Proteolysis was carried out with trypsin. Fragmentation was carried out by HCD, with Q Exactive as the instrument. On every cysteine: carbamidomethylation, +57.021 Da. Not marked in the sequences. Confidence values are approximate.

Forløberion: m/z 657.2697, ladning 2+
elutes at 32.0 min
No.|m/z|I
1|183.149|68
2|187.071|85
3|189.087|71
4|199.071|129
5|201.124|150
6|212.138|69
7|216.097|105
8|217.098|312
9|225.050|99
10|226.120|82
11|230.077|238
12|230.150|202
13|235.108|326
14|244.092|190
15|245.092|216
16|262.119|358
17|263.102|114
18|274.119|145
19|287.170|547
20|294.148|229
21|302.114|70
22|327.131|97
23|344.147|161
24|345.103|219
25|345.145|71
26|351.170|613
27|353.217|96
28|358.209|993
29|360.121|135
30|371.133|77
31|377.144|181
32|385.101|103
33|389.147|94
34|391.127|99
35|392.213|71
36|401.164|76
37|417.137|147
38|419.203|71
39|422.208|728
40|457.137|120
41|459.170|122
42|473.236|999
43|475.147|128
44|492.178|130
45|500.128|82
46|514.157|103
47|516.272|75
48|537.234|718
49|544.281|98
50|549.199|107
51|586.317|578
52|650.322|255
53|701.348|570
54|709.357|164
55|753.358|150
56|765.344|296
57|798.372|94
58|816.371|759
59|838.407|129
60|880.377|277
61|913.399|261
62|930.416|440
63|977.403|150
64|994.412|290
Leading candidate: GDFNDDIDAGM[+15.9949]K, probability 0.99
Molecular formula: C53H80N14O23S
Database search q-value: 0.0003
Observed mass: 1312.525 Da
Fragment assignments: 294.148 -> y(2), 351.170 -> y(3), 422.208 -> y(4), 537.234 -> y(5), 650.322 -> y(6), 765.344 -> y(7), 880.377 -> y(8), 994.412 -> y(9), 549.199 -> b(5), 230.150 -> y(2)-CH4SO, 287.170 -> y(3)-CH4SO, 358.209 -> y(4)-CH4SO, 473.236 -> y(5)-CH4SO, 586.317 -> y(6)-CH4SO, 701.348 -> y(7)-CH4SO, 816.371 -> y(8)-CH4SO, 930.416 -> y(9)-CH4SO, 302.114 -> b(3)-H2O, 417.137 -> b(4)-NH3, 244.092 -> int. DAG, 344.147 -> int. DDI, 345.103 -> int. NDD, 377.144 -> int. DFN, 391.127 -> int. DAGM[+15.9949], 459.170 -> int. DDID